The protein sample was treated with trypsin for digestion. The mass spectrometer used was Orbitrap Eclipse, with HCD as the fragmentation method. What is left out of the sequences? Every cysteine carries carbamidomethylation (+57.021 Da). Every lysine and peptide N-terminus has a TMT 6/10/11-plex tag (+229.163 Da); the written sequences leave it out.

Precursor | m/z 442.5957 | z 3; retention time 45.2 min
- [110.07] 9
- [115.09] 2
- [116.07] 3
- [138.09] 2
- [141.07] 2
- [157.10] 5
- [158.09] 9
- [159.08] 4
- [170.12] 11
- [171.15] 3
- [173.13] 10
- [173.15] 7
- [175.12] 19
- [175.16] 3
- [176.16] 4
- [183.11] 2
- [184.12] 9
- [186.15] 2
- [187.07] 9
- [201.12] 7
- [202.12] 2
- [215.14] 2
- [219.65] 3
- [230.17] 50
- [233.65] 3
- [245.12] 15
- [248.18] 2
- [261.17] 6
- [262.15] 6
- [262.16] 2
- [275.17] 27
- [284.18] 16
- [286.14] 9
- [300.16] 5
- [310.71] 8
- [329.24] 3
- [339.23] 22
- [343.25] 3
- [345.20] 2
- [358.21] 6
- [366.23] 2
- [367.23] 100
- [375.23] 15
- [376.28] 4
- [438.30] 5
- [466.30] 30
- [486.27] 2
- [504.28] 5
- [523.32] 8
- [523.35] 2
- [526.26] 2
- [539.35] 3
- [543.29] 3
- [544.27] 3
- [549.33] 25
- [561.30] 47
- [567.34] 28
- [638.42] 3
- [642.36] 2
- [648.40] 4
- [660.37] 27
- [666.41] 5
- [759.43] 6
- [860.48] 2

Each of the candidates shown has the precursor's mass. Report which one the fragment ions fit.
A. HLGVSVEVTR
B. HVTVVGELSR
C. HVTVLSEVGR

B, that is, HVTVVGELSR. Looking at matched b and y ions, we get 5 for A, 15 for B and 11 for C.

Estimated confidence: 0.99
Fragment annotation:
110.07  imm(H)
157.10  int. VG
158.09  y1-NH3
159.08  int. GE-CO
173.13  int. VT-CO
175.12  y1
183.11  int. VT-H2O
184.12  b1^2
187.07  int. GE
201.12  int. VT
230.17  intact tag
233.65  b2^2
245.12  y2-NH3
262.15  y2
275.17  b3-H2O^2
284.18  b3^2
286.14  int. VGE
300.16  int. GEL
339.23  a1
358.21  y3-NH3
367.23  b1
375.23  y3
438.30  a2
466.30  b2
486.27  y4-H2O
504.28  y4
539.35  a3
543.29  y5-H2O
544.27  y5-NH3
549.33  b3-H2O
561.30  y5
567.34  b3
638.42  a4
642.36  y6-H2O
648.40  b4-H2O
660.37  y6
666.41  b4
759.43  y7
860.48  y8